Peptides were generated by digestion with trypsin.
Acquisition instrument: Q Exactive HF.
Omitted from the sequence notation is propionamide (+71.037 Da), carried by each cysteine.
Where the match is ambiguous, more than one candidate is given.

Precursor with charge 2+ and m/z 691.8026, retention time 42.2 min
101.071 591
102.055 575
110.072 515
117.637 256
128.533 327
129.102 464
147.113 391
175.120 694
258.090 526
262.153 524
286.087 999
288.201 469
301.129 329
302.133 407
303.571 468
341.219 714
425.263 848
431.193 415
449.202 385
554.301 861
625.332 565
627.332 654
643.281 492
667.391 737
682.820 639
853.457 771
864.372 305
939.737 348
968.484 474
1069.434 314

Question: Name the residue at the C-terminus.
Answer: Arginine, R.

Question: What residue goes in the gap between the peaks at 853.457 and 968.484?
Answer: Observed difference: 115.027. Matching residue: aspartate (D). Residue mass: 115.027.

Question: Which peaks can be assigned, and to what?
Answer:
175.12,y1 +R
288.20,y2 +L
425.26,y3 +H
554.30,y4 +E
667.39,y5 +L
853.46,y7 +GE
968.48,y8 +D
286.09,b2 +(-17.03)-QC
258.09,a2
101.07,Q immonium
102.06,E immonium
110.07,H immonium

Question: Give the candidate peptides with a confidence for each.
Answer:
- (-17.03)-QCEDGELEHLR: almost certain, 99%

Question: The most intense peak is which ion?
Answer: Peak m/z 286.087 -> b2: the first 2 residues (QC), charge 1+.

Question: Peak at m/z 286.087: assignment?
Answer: The annotation at m/z 286.087 is b2, which stands for the first 2 residues (QC), charge 1+.

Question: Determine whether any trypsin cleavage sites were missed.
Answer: Count: 0.

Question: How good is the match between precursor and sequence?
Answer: The computed m/z is 691.8039; the error is therefore -1.9 ppm.